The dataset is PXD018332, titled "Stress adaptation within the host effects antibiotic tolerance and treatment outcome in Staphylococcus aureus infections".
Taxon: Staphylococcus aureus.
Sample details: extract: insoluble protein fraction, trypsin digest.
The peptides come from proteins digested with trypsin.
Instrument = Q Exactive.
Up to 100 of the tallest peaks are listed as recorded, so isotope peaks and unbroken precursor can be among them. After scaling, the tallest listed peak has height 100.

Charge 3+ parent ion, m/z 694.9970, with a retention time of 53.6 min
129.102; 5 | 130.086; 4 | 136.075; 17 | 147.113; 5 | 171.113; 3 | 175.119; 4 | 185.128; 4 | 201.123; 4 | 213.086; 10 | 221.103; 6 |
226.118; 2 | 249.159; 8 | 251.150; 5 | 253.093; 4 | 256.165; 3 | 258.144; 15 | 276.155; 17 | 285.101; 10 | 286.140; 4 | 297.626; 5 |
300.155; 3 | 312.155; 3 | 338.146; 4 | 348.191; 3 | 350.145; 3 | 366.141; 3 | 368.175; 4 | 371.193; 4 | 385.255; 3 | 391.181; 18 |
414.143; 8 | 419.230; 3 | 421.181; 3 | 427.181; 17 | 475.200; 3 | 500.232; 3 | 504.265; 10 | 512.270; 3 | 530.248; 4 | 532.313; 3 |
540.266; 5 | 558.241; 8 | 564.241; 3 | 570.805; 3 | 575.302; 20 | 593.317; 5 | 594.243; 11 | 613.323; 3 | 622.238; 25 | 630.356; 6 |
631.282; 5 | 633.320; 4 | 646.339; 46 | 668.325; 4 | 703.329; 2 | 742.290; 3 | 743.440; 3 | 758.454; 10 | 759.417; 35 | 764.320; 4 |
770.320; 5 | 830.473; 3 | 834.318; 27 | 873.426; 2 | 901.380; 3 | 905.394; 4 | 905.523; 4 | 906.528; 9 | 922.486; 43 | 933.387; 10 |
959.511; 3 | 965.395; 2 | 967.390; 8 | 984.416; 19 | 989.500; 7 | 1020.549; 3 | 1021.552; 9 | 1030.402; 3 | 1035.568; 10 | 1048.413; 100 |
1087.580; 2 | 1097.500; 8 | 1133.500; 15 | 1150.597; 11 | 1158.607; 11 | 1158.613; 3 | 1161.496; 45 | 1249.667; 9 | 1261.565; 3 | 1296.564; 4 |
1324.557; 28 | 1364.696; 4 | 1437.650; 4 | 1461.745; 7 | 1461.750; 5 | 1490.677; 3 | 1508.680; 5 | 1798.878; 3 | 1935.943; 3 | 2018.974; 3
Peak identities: y1 +K at 147.113; y2 +E at 276.155; y3 +D at 391.181; y4 +L at 504.265; y5 +A at 575.302; y6 +A at 646.339; y7 +I at 759.417; y8 +Y at 922.486; y9 +I at 1035.568; y10 +D at 1150.597; y11 +V at 1249.667; y12 +D at 1364.696; y13 +P at 1461.745; y16 +EAH at 1798.878; y17 +H at 1935.943; b2 +M[+15.9949]H at 285.101; b3 +E at 414.143; b5 +AH at 622.238; b7 +PD at 834.318; b8 +V at 933.387; b9 +D at 1048.413; b10 +I at 1161.496; b11 +Y at 1324.557; b12 +I at 1437.650; b13 +A at 1508.680; y1-H2O at 129.102; y1-NH3 at 130.086; y2-H2O at 258.144; b2-CH4SO at 221.103; b3-CH4SO at 350.145; b4-CH4SO at 421.181; b5-CH4SO at 558.241; b7-CH4SO at 770.320; b9-CH4SO at 984.416; b9-H2O at 1030.402; b10-CH4SO at 1097.500; b13-H2O at 1490.677; a5 at 594.243; a8 at 905.394; a10 at 1133.500; a11 at 1296.564; int. IA at 185.128; int. PD at 213.086; int. IAA at 256.165; int. ALD at 300.155; int. PDV at 312.155; int. HEA at 338.146; int. YIA at 348.191; int. AALD at 371.193; int. YIAA at 419.230; int. PDVD at 427.181; int. PDVDI at 540.266; int. PDVDIY at 703.329; Imm-Y at 136.075
ID: M[+15.9949]HEAHPDVDIYIAALDEK
Chance of being right: 99%
Next best: n/a
Mods: oxidation on M1
Chemical formula: C91H139N23O31S
Precursor error: -1.7 ppm
Source protein: Uracil phosphoribosyltransferase (upp, P67395)
Position in protein: 170-187
Organism: Staphylococcus aureus
Observed mass: 2081.969 Da
Order not fixed by the main ion series: A4-H5